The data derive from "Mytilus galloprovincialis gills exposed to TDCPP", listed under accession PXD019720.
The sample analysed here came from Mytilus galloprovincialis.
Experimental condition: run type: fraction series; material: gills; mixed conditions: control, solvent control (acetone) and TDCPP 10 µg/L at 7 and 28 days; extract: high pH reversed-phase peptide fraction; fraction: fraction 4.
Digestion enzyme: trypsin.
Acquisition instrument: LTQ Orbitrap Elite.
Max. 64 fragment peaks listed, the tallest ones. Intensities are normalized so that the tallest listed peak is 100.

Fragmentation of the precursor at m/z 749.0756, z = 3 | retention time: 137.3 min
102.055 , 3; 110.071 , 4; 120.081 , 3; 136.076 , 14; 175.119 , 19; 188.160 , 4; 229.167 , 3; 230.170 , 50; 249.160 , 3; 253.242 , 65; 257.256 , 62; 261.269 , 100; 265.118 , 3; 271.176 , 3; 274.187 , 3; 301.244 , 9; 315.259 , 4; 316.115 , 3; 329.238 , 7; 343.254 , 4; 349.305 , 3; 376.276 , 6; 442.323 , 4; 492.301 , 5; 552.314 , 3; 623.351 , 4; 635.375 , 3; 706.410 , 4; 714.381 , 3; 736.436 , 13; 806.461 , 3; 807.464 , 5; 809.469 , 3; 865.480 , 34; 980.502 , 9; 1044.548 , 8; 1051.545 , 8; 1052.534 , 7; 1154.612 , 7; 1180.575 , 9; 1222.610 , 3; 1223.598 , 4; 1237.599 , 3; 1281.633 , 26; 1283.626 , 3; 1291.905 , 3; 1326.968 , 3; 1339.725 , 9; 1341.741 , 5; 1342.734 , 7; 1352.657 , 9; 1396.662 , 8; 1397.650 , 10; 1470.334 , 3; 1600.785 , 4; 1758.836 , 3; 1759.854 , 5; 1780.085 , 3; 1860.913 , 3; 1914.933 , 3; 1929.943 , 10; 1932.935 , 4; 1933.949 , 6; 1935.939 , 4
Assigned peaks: 175.12: y1 +R, 552.31: y4 +TYI, 623.35: y5 +A, 736.44: y6 +L, 865.48: y7 +E, 980.50: y8 +D, 1051.55: y9 +A, 1180.58: y10 +E, 1281.63: y11 +T, 1396.66: y12 +D, 329.24: b1 +(+229.16)-V, 492.30: b2 +Y, 271.18: y2-NH3, 301.24: a1, 316.12: internal EAD, 102.06: imm. E, 136.08: imm. Y, 230.17: whole tag
Rank 1: (+229.16)-VYK(+229.16)DTEADELATYIR
Conf.: 99%
Chemical formula: C95[13C]8H163N21[15N]2O32; Error: +0.3 ppm; Matched intensity: 35%; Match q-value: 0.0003; Precursor neutral mass: 2244.205 Da; Order not shown by the fragments: T12-I14